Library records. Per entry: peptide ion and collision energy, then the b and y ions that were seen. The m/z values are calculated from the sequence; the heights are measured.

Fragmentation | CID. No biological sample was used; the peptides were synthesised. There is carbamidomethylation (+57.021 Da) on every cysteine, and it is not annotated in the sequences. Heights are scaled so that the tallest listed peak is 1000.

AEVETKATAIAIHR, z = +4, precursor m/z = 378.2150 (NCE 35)
437.258:1000 (y12 3+),
201.087:143 (b2),
480.272:92 (y13 3+),
496.299:56 (y4),
425.262:49 (y3),
541.327:47 (y10 2+),
404.235:40 (y11 3+),
312.178:37 (y2),
426.756:36 (y8 2+),
248.653:32 (y4 2+),
429.198:32 (b4),
213.135:19 (y3 2+),
365.193:17 (b7 2+),
300.155:17 (b3),
175.119:17 (y1),
305.195:15 (y5 2+),
451.235:14 (b9 2+),
340.714:14 (y6 2+),
507.777:13 (b10 2+),
605.849:13 (y11 2+),
156.593:12 (y2 2+),
530.246:11 (b5),
543.295:10 (b11 2+),
329.674:10 (b6 2+),
391.238:10 (y7 2+),
327.538:9 (y9 3+),
445.914:9 (b13 3+),
609.383:7 (y5),
658.341:7 (b6),
415.716:6 (b8 2+),
490.804:6 (y9 2+),
261.161:5 (y7 3+),
284.840:5 (y8 3+),
901.463:4 (b9),
227.478:3 (y6 3+),
729.378:2 (b7),
830.425:2 (b8),
166.105:1 (y4 3+),
655.383:1 (y12 2+),
142.425:1 (y3 3+),
680.420:1 (y6),
781.468:1 (y7),
1014.547:1 (b10),
852.505:1 (y8),
668.367:1 (b13 2+)

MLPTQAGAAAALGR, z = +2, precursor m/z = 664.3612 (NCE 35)
542.299:1000 (y12 2+),
1083.591:121 (y12),
885.490:98 (y10),
686.394:85 (y8),
642.328:82 (b6),
757.432:66 (y9),
558.336:51 (y6),
416.262:39 (y4),
487.299:38 (y5),
983.498:30 (b11),
770.387:30 (b8),
598.841:28 (y13 2+),
571.291:28 (b5),
345.224:27 (y3),
912.461:27 (b10),
841.424:26 (b9),
629.373:26 (y7),
1096.582:22 (b12),
232.140:20 (y2),
245.132:17 (b2),
443.232:11 (b4),
443.249:11 (y10 2+),
1153.603:10 (b13),
699.349:8 (b7),
379.219:5 (y9 2+),
986.538:5 (y11),
342.185:3 (b3),
493.773:1 (y11 2+),
1196.675:1 (y13)

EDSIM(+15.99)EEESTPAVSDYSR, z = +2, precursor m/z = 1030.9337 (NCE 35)
894.432:1000 (y8),
627.273:408 (y5),
995.479:201 (y9),
1082.511:192 (y10),
1167.436:165 (b10),
1211.554:133 (y11),
1434.594:124 (b13),
726.342:93 (y6),
979.356:86 (b8),
1340.596:64 (y12),
425.214:59 (y3),
1469.639:54 (y13),
1616.674:48 (y14),
540.241:43 (y4),
850.313:41 (b7),
1066.388:40 (b9),
808.841:28 (y14 2+),
908.899:25 (y16 2+),
1335.526:24 (b12),
966.412:22 (y17 2+),
1521.626:20 (b14),
797.379:19 (y7),
735.323:18 (y13 2+),
721.271:15 (b6),
592.228:14 (b5),
865.383:14 (y15 2+),
1636.653:12 (b15),
1886.748:10 (b17),
1799.716:9 (b16),
606.281:6 (y11 2+),
1264.489:4 (b11),
445.193:3 (b4),
332.109:2 (b3),
498.243:1 (y9 2+),
1729.759:1 (y15)

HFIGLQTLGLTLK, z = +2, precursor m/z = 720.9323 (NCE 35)
1156.730:1000 (y11),
1043.646:639 (y10),
285.135:384 (b2),
1303.798:175 (y12),
873.540:166 (y8),
652.403:149 (y12 2+),
531.350:113 (y5),
568.324:112 (b5),
745.482:110 (y7),
591.338:109 (b11 2+),
644.434:103 (y6),
986.624:101 (y9),
910.515:99 (b8),
696.383:95 (b6),
398.219:84 (b3),
1080.620:72 (b10),
1181.668:71 (b11),
967.536:67 (b9),
361.245:51 (y3),
797.430:46 (b7),
455.240:45 (b4),
1294.752:43 (b12),
484.272:35 (b9 2+),
260.197:30 (y2),
474.329:30 (y4),
373.245:29 (y7 2+),
399.219:21 (b7 2+),
522.327:20 (y10 2+),
437.274:11 (y8 2+)

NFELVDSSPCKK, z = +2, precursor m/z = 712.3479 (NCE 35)
821.382:1000 (y7),
920.451:820 (y8),
391.161:532 (b3),
1033.535:491 (y9),
532.291:427 (y4),
504.245:404 (b4),
706.355:320 (y6),
1162.577:292 (y10),
581.792:291 (y10 2+),
262.119:264 (b2),
655.326:240 (y11 2+),
619.323:198 (y5),
603.314:164 (b5),
1277.583:72 (b11),
517.271:69 (y9 2+),
892.405:55 (b8),
805.373:52 (b7),
435.238:36 (y3),
460.729:36 (y8 2+),
275.208:31 (y2),
718.341:31 (b6),
639.295:25 (b11 2+),
411.195:24 (y7 2+),
1149.488:20 (b10),
353.681:11 (y6 2+),
989.457:9 (b9),
1309.646:2 (y11)

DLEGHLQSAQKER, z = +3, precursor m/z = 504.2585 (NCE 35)
641.829:1000 (y11 2+),
577.307:587 (y10 2+),
548.797:141 (y9 2+),
229.118:139 (b2),
560.315:117 (y4),
480.267:108 (y8 2+),
432.257:72 (y3),
718.384:65 (y6),
415.182:50 (b4),
668.828:43 (b12 2+),
846.443:40 (y7),
359.696:40 (y6 2+),
423.725:39 (y7 2+),
631.352:31 (y5),
552.241:30 (b5),
304.162:25 (y2),
358.161:24 (b3),
175.119:24 (y1),
959.527:23 (y8),
665.325:20 (b6),
793.384:19 (b7),
316.180:16 (y5 2+),
440.712:16 (b8 2+),
540.259:16 (b10 2+),
698.371:12 (y12 2+),
880.416:12 (b8),
476.230:11 (b9 2+),
951.453:10 (b9),
1079.512:7 (b10),
604.307:7 (b11 2+),
397.196:7 (b7 2+),
216.632:5 (y3 2+),
280.661:3 (y4 2+),
333.166:1 (b6 2+),
1096.586:1 (y9)

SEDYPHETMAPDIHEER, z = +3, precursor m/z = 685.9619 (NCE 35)
781.357:1000 (y13 2+),
920.402:659 (y15 2+),
895.427:546 (y7),
448.217:393 (y7 2+),
570.263:364 (y4),
342.177:308 (y5 2+),
1161.452:274 (b10),
332.109:246 (b3),
732.830:207 (y12 2+),
862.888:206 (y14 2+),
433.204:195 (y3),
304.162:189 (y2),
876.862:188 (b15 2+),
664.301:171 (y11 2+),
798.374:158 (y6),
285.635:142 (y4 2+),
966.464:126 (y8),
812.341:118 (b14 2+),
1373.531:97 (b12),
483.736:90 (y8 2+),
941.383:86 (b16 2+),
592.225:85 (b5),
581.229:85 (b10 2+),
599.780:82 (y10 2+),
1090.415:75 (b9),
1198.552:72 (y10),
629.756:71 (b11 2+),
217.082:66 (b2),
217.106:66 (y3 2+),
545.711:61 (b9 2+),
495.172:61 (b4),
858.326:60 (b7),
959.374:49 (b8),
549.256:46 (y9 2+),
729.284:45 (b6),
1097.504:44 (y9),
743.811:38 (b13 2+),
399.691:34 (y6 2+),
1327.595:33 (y11),
480.191:29 (b8 2+),
1486.615:23 (b13),
984.923:23 (y16 2+),
365.146:19 (b6 2+),
1258.505:15 (b11),
1464.654:1 (y12)

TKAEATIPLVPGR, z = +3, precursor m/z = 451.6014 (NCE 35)
319.703:1000 (y6 2+),
715.398:375 (b7),
638.398:186 (y6),
358.203:104 (b7 2+),
329.193:91 (y3),
512.805:73 (b10 2+),
428.262:57 (y4),
602.314:43 (b6),
541.346:26 (y5),
406.729:25 (b8 2+),
463.271:20 (b9 2+),
376.245:14 (y7 2+),
626.375:12 (y12 2+),
230.150:8 (b2),
501.267:6 (b5),
925.535:6 (b9),
214.634:6 (y4 2+),
165.100:5 (y3 2+),
430.230:5 (b4),
301.661:4 (b6 2+),
426.769:4 (y8 2+),
562.327:3 (y11 2+),
1024.604:3 (b10),
175.119:3 (y1),
561.332:2 (b11 2+),
232.140:1 (y2),
526.809:1 (y10 2+),
271.176:1 (y5 2+),
812.451:1 (b8),
751.482:1 (y7),
923.567:1 (y9),
852.530:1 (y8)